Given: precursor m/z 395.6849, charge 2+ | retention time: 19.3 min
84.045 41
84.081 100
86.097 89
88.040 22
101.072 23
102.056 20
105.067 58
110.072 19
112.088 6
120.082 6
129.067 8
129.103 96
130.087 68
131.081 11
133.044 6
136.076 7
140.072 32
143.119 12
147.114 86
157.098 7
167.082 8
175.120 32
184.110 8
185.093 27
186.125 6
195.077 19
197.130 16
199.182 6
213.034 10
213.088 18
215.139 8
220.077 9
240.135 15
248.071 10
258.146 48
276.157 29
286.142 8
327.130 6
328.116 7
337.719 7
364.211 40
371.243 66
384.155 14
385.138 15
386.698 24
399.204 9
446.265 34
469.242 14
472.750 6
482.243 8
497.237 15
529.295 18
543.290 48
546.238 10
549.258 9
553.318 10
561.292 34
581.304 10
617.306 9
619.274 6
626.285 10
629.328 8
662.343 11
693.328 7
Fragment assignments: 175.12 [y1 +R], 371.24 [y3 +PV], 543.29 [y5 +GD], 248.07 [b2 +SC[Carbamidomethyl]], 469.24 [y4-NH3], 220.08 [a2], 88.04 [D immonium], 112.09 [R-NH3 immonium], 133.04 [C(cam) immonium]
Ranked matches:
1. SC[Carbamidomethyl]GDPVR, 70%
Precursor neutral mass: 789.355 Da

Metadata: Biological source: Bombyx mori. Proteins were proteolysed with trypsin. Recorded with HCD fragmentation (instrument: Orbitrap Exploris 480).